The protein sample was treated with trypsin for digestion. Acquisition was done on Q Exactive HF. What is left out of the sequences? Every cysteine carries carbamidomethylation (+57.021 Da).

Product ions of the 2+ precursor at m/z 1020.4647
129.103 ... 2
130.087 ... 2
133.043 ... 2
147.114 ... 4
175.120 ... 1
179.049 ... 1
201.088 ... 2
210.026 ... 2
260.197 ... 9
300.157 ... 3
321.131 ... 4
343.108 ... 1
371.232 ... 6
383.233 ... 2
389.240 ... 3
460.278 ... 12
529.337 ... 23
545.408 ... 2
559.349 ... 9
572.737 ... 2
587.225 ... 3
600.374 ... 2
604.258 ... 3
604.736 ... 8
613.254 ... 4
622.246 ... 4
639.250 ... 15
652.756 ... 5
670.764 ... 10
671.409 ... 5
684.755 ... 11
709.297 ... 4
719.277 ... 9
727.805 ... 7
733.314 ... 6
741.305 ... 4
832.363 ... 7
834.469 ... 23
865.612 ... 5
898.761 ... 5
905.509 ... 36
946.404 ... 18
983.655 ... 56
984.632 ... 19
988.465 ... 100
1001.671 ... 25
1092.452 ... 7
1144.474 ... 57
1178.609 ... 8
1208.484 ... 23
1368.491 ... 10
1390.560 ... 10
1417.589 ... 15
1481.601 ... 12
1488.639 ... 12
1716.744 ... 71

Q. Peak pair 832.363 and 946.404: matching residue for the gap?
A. A gap of 114.041 fits asparagine (N), residue mass 114.043.

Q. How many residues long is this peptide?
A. 17 residues.

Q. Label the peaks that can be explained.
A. 147.11: y1+ +K | 260.20: y2+ +I | 389.24: y3+ +E | 460.28: y4+ +A | 559.35: y5+ +V | 604.26: b5+ | 719.28: b6+ +D | 832.36: b7+ +L | 946.40: b8+ +N | 1208.48: b10+ +M(ox)D | 604.74: b10++ | 1368.49: b11+ +C | 684.76: b11++ | 1481.60: b12+ +I | 741.31: b12++ | 129.10: y1-H2O+ | 130.09: y1-NH3+ | 371.23: y3-H2O+ | 343.11: b3-H2O+ | 587.23: b5-NH3+ | 1144.47: b10-CH4SO+ | 1417.59: b12-CH4SO+ | 1716.74: b15-CH4SO+ | 988.47: parent-CH4SO++ | 300.16: internal VAE | 133.04: C(cam) immonium

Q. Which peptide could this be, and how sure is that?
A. MDNSRDLNM(ox)DCIVAEIK 99%

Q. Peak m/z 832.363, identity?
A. The peak at m/z 832.363 is assigned to b7+, which represents the first 7 residues (MDNSRDL), charge 1+.

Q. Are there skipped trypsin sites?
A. It contains 1, located after R5.

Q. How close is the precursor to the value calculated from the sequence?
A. m/z calculated: 1020.4634. Resulting error: +1.3 ppm.